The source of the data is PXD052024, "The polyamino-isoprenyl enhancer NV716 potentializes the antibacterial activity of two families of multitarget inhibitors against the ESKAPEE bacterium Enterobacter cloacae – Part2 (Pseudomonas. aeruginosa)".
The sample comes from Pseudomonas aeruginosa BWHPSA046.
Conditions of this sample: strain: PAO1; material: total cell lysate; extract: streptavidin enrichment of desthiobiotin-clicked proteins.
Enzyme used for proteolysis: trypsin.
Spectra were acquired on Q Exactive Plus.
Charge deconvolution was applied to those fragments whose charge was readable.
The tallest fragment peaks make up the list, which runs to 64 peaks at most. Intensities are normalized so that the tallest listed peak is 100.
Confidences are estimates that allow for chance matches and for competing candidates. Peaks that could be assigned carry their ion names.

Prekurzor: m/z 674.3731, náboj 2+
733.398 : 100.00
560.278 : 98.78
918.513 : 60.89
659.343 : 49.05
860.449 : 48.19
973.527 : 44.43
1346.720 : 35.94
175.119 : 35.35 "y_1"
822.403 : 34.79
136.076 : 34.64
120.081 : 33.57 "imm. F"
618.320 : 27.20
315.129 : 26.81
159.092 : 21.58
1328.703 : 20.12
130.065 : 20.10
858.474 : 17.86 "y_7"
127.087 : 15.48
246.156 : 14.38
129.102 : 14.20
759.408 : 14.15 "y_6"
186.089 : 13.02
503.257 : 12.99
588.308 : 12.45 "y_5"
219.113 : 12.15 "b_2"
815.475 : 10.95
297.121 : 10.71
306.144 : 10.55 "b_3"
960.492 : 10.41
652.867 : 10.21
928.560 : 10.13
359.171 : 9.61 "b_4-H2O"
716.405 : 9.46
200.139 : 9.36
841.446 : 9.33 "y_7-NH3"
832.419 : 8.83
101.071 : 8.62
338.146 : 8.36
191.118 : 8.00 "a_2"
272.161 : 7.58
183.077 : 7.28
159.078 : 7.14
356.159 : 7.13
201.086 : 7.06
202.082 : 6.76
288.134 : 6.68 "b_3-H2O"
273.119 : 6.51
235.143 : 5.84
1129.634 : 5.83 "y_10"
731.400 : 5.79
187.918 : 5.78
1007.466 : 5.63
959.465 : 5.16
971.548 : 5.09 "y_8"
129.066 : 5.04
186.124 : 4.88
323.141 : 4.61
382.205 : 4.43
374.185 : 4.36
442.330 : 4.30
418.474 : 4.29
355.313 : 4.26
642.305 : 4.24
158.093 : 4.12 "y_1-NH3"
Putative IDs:
* FASALVK[Carbamyl]NDAIR	good
Modifications: carbamylation on K7
Error: +0.7 ppm
Backbone bonds with an ion: 7 of 11
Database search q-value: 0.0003
Neutral mass: 1346.732 Da
Residues the ladder does not order: F1-A2, N8-I11